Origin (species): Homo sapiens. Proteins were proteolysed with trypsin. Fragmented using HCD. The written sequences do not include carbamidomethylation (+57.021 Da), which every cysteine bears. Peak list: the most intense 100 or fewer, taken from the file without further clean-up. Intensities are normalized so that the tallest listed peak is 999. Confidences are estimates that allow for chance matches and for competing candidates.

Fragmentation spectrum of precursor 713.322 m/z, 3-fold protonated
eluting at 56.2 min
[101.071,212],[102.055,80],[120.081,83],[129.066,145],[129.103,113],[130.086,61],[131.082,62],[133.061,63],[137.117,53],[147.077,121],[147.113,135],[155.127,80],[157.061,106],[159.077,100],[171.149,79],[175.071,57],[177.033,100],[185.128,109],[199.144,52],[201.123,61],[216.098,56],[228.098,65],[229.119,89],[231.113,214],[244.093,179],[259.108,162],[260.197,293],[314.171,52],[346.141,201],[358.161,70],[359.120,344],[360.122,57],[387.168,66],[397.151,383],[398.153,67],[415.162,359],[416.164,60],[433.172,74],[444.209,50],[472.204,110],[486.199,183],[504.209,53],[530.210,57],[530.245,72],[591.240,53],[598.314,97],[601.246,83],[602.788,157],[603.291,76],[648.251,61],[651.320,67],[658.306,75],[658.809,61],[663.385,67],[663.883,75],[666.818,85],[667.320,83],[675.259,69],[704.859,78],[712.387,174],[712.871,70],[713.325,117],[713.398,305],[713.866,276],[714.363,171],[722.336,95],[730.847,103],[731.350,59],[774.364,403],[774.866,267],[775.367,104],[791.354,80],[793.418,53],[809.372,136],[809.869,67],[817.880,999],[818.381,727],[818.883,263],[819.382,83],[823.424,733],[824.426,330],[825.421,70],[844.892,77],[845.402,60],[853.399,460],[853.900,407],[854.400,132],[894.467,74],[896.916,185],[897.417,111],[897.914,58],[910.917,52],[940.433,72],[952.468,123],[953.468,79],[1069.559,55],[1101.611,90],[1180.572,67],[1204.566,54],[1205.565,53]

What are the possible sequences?
(-17.03)-QFSSASSQQGQEEKEEDLK [0.99]

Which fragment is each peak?
- 101.071: imm. Q
- 102.055: imm. E
- 120.081: imm. F
- 129.103: y1-H2O
- 130.086: y1-NH3
- 131.082: SA-CO internal
- 147.077: SS-CO internal
- 147.113: y1
- 157.061: SS-H2O internal
- 159.077: SA internal
- 175.071: SS internal
- 201.123: DL-CO internal
- 216.098: SQ internal
- 229.119: DL internal
- 231.113: a2
- 259.108: b2
- 260.197: y2
- 346.141: b3
- 358.161: EDL internal
- 415.162: b4-H2O
- 416.164: b4-H2O M+1
- 433.172: b4
- 486.199: b5-H2O
- 504.209: b5
- 591.240: b6
- 602.788: y10^2
- 603.291: y10^2 M+1
- 658.306: y11-NH3^2
- 658.809: y11-NH3^2 M+1
- 666.818: y11^2
- 667.320: y11^2 M+1
- 713.325: precursor^3
- 722.336: y12-NH3^2
- 730.847: y12^2
- 731.350: y12^2 M+1
- 774.364: y13^2
- 774.866: y13^2 M+1
- 775.367: y13^2 M+2
- 809.372: y14-NH3^2
- 809.869: y14-NH3^2 M+1
- 817.880: y14^2
- 818.381: y14^2 M+1
- 818.883: y14^2 M+2
- 819.382: y14^2 M+3
- 844.892: y15-NH3^2
- 853.399: y15^2
- 853.900: y15^2 M+1
- 854.400: y15^2 M+2
- 896.916: y16^2
- 897.417: y16^2 M+1
- 897.914: y16^2 M+2
- 940.433: y17^2
- 1204.566: y10
- 1205.565: y10 M+1